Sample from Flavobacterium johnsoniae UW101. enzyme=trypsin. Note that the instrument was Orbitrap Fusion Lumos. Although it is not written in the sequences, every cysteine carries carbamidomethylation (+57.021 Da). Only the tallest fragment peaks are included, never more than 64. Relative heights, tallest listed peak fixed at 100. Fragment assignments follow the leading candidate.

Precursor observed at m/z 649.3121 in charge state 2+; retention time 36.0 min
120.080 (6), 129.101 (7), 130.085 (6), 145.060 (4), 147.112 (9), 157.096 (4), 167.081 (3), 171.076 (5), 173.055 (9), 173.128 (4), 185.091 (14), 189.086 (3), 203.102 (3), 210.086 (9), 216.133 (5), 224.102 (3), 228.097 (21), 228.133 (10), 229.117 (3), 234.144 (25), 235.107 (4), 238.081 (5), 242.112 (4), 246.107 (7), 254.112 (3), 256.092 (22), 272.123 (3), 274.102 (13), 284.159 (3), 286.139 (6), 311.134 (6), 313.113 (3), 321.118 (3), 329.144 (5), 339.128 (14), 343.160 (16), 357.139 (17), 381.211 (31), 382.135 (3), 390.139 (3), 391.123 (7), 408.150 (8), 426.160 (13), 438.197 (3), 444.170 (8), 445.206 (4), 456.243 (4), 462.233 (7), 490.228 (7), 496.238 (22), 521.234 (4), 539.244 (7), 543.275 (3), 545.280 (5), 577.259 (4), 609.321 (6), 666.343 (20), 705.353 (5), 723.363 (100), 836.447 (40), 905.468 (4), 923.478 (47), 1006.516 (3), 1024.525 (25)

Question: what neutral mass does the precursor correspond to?
The expression (m/z − 1.00728) × 2 evaluates to 1296.610 Da.

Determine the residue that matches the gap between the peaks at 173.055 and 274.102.
The gap equals 101.047 and corresponds to threonine (T), which has a residue mass of 101.048.

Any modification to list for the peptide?
No, nothing to report.

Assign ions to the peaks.
147.112 y1 +K | 234.144 y2 +S | 381.211 y3 +F | 496.238 y4 +D | 609.321 y5 +L | 666.343 y6 +G | 723.363 y7 +G | 836.447 y8 +L | 923.478 y9 +S | 1024.525 y10 +T | 173.055 b2 +DG | 274.102 b3 +T | 129.101 y1-H2O | 130.085 y1-NH3 | 216.133 y2-H2O | 705.353 y7-H2O | 905.468 y9-H2O | 1006.516 y10-H2O | 256.092 b3-H2O | 357.139 b4-H2O | 444.170 b5-H2O | 145.060 a2 | 246.107 a3 | 171.076 internal TS-H2O | 185.091 internal TT-H2O | 189.086 internal TS | 203.102 internal TT | 228.133 internal LGG | 229.117 internal LD | 235.107 internal FS | 286.139 internal GLD | 343.160 internal GGLD | 120.080 imm(F)

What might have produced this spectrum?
{"DGTTSLGGLDFSK": "near certain, 99%"}

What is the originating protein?
prolyl oligopeptidase (Fjoh_1313, A5FKD2), residues 136 to 148.

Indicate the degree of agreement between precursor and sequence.
m/z calculated: 649.3172. Resulting error: -7.8 ppm.